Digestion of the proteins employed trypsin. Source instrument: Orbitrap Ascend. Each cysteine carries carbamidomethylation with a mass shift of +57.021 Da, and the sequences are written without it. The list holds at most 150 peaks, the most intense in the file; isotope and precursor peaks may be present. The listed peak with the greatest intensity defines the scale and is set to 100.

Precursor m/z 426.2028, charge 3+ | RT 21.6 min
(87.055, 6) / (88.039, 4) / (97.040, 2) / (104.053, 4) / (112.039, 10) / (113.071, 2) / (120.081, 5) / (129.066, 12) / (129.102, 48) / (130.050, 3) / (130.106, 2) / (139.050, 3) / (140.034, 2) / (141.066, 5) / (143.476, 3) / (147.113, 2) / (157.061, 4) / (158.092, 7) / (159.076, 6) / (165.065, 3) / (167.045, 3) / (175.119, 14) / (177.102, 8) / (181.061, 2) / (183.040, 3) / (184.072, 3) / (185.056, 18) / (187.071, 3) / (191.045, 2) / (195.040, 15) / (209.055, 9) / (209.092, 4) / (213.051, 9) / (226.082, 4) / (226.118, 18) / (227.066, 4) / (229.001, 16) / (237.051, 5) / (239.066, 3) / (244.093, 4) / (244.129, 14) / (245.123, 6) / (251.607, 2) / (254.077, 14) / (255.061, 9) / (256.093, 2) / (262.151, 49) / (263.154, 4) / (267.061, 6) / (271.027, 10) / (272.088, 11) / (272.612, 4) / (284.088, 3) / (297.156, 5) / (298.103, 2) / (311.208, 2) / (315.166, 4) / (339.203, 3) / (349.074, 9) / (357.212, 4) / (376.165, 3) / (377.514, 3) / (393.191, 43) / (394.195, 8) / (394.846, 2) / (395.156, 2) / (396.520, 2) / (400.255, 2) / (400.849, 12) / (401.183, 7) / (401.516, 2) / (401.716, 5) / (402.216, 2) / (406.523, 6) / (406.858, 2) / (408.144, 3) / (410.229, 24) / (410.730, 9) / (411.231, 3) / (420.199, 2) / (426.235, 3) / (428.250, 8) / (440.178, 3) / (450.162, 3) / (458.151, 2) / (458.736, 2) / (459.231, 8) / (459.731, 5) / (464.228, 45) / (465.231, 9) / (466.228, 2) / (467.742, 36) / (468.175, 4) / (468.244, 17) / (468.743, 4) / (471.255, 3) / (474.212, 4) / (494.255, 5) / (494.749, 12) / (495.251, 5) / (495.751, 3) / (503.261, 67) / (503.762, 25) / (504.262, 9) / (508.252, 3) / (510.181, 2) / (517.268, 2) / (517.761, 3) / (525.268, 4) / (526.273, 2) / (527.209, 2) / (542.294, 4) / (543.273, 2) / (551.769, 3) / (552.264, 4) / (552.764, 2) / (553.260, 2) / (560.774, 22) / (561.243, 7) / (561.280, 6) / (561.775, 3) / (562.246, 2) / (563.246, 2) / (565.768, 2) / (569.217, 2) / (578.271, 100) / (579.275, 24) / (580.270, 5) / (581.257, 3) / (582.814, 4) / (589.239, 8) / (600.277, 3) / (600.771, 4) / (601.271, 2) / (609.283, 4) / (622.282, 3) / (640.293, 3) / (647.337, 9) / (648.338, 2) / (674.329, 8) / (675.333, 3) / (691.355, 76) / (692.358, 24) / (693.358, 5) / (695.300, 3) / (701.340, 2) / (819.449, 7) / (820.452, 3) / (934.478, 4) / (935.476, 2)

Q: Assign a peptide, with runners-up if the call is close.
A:
1) (ac)-NDADKINAMSR, probability 85%
2) something else, probability 15%

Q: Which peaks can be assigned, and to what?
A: 175.119 y1, 262.151 y2, 393.191 y3, 464.228 y4, 578.271 y5, 691.355 y6, 819.449 y7, 410.229 y7++, 934.478 y8, 467.742 y8++, 503.261 y9++, 560.774 y10++, 157.061 b1, 272.088 b2, 458.151 b4, 158.092 y1-NH3, 245.123 y2-NH3, 376.165 y3-NH3, 561.243 y5-NH3, 674.329 y6-NH3, 401.716 y7-NH3++, 458.736 y8-H2O++, 459.231 y8-NH3++, 494.255 y9-H2O++, 494.749 y9-NH3++, 551.769 y10-H2O++, 552.264 y10-NH3++, 254.077 b2-H2O, 255.061 b2-NH3, 569.217 b5-NH3, 129.066 a1, 244.093 a2, 420.199 parent-H2O+++, 159.076 DA-CO internal, 187.071 DA internal, 244.129 DK internal, 315.166 ADK internal, 357.212 DKI internal, 428.250 ADKI internal, 471.255 DKIN internal, 87.055 immonium N, 88.039 immonium D, 104.053 immonium M, 263.154 y2 iso1, 394.195 y3 iso1, 402.216 y7-NH3++ iso1, 410.730 y7++ iso1, 411.231 y7++ iso2, 459.731 y8-NH3++ iso1, 465.231 y4 iso1, 468.244 y8++ iso1, 468.743 y8++ iso2, 495.251 y9-NH3++ iso1, 495.751 y9-NH3++ iso2, 503.762 y9++ iso1, 504.262 y9++ iso2, 552.764 y10-NH3++ iso1, 561.280 y10++ iso1, 562.246 y5-NH3 iso1, 579.275 y5 iso1, 675.333 y6-NH3 iso1, 692.358 y6 iso1, 693.358 y6 iso2, 820.452 y7 iso1, 935.476 y8 iso1

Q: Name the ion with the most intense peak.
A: m/z 578.271 is due to y5, that is, the last 5 residues (NAMSR), charge 1+.

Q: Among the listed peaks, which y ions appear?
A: y1, y2, y3, y4, y5, y6, y7, y8, y9 and y10.

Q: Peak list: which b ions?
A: b1, b2 and b4.

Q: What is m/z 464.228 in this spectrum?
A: m/z 464.228 is due to y4, that is, the last 4 residues (AMSR), charge 1+.